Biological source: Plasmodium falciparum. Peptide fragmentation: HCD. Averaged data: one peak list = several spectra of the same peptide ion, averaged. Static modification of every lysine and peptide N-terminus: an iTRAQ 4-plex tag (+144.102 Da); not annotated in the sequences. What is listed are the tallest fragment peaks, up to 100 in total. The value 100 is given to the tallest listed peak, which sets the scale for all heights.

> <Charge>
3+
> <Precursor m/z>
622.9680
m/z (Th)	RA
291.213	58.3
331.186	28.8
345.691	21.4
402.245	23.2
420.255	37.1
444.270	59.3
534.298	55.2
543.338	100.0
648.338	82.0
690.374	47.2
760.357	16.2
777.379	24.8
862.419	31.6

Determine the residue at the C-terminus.
Lysine (K).

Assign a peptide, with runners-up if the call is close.
WIVM[+15.9949]GDNNENNEK
P(correct): 0.99
Alternative assignments: none

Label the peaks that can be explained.
291.213 (y1), 331.186 (b1), 402.245 (y2-H2O), 420.255 (y2), 444.270 (b2), 534.298 (y3), 543.338 (b3), 648.338 (y4), 690.374 (b4), 760.357 (y5-NH3), 777.379 (y5), 862.419 (b6)